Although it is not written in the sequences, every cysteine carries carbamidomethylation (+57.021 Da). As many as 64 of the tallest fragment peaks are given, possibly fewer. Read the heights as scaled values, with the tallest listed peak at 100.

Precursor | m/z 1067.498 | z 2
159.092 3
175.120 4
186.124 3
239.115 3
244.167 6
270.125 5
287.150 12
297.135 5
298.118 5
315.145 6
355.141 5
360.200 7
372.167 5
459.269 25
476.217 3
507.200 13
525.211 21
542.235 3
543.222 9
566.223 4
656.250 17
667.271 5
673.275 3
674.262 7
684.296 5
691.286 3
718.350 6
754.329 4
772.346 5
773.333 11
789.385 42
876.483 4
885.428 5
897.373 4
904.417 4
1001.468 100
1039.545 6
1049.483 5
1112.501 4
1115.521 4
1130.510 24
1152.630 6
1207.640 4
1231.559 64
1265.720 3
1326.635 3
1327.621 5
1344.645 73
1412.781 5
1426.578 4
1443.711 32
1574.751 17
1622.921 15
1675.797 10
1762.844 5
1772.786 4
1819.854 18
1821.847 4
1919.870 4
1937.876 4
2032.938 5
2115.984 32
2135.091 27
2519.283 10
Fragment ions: y(1) = 175.120, y(4) = 360.200, y(5) = 459.269, y(8) = 718.350, y(9) = 789.385, y(10) = 904.417, y(11) = 1001.468, y(12) = 1130.510, y(13) = 1231.559, y(14) = 1344.645, y(15) = 1443.711, y(16) = 1574.751, y(17) = 1675.797, y(18) = 1762.844, y(19) = 1819.854, b(2) = 315.145, b(3) = 372.167, b(6) = 691.286, y(12)-H2O = 1112.501, y(14)-H2O = 1326.635, b(2)-H2O = 297.135, b(2)-NH3 = 298.118, b(3)-NH3 = 355.141, b(5)-H2O = 542.235, b(5)-NH3 = 543.222, b(6)-H2O = 673.275, b(6)-NH3 = 674.262, b(7)-H2O = 772.346, b(7)-NH3 = 773.333, b(8)-H2O = 885.428, b(10)-H2O = 1115.521, a(2) = 287.150, W immonium = 159.092
Best candidate: QWGSTMVLTEPDAGSDVGAGR
Estimated confidence: 99%
Modified residues: none | Theoretical neutral mass: 2132.9797 Da | Intensity explained: 69% | Cleavages seen: 15 of 20 | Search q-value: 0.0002 | Protein: Acyl-CoA dehydrogenase (mmgC10, A0ABY3Z2E0)

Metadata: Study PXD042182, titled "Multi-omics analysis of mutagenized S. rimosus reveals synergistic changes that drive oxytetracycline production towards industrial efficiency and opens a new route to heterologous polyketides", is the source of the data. Sample species: Streptomyces rimosus subsp. rimosus. Recorded for this sample: material: cells. Enzyme used for proteolysis: trypsin. These spectra were measured on Q Exactive HF. The peak lists were processed by MaxQuant, which moves fragments of known charge to their 1+ m/z.